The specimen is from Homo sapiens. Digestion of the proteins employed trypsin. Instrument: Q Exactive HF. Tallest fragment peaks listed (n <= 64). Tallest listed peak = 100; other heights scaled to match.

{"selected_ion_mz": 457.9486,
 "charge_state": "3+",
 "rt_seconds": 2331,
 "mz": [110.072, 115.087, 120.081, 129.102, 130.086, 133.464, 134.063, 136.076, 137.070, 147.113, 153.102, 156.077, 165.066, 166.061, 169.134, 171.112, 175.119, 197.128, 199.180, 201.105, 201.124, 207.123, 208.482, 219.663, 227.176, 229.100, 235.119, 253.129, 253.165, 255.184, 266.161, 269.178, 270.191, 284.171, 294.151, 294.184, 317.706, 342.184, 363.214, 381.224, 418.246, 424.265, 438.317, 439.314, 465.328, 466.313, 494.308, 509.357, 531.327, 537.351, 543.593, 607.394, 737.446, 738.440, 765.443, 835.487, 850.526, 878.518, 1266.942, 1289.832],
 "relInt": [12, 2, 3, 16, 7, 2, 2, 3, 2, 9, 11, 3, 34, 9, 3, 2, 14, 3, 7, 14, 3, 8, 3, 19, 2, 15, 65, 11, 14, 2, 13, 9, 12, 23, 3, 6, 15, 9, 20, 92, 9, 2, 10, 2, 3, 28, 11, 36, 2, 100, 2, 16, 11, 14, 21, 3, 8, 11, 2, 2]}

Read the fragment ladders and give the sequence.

The neutral mass calculated from the precursor m/z 457.9486 and charge 3+ is 1370.824 Da.

y-ion ladder, read starting at the C-terminus, from H2O plus a proton (19.018):
y1 147.113: +128.095 = K
y2 284.171: +137.058 = H
y3 381.224: +97.053 = P
y4 494.308: +113.084 = L/I
y5 607.394: +113.086 = L/I
y6 738.440: +131.046 = M
y7 835.487: +97.047 = P
What remains between the final y ion and the whole peptide (MH+)? 536.34 = an unassigned stretch

b series, read from the N-terminus, beginning at a proton (1.007):
b2 270.191: +269.184 = possibly L/I + R (order not shown)
b4 466.313: +196.122 = possibly P + V (order not shown)
b5 537.351: +71.038 = A
b7 765.443: +228.092 = possibly D + L/I, or E + V, or M + P, or N + N (order not shown)
b8 878.518: +113.075 = L/I

These singly charged ions give only part of the sequence: <gap 269.184><gap 196.122>APMLLPHK. Mass does not tell L from I, so L stands for either.

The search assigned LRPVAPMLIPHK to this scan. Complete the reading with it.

Gap 269.184 -> LR (269.185)
Gap 196.122 -> PV (196.121)
Peptide mass: 1370.822 Da (calculated).

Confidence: 99%
Annotated peaks: y1 at 147.113; y2 at 284.171; y3 at 381.224; y4 at 494.308; y5 at 607.394; y6 at 738.440; y7 at 835.487; y7++ at 418.246; b2 at 270.191; b4 at 466.313; b5 at 537.351; b5++ at 269.178; b6++ at 317.706; b7 at 765.443; b8 at 878.518; y1-H2O at 129.102; y1-NH3 at 130.086; y2-H2O at 266.161; y3-H2O at 363.214; b2-NH3 at 253.165; b3-H2O++ at 175.119; a4 at 438.317; a5 at 509.357; a7 at 737.446; int. PV-CO at 169.134; int. VA at 171.112; int. PV at 197.128; int. LI-CO at 199.180; int. PM-CO at 201.105; int. PH-CO at 207.123; int. LI at 227.176; int. PM at 229.100; int. PH at 235.119; int. PML at 342.184; int. RPVA at 424.265; H immonium at 110.072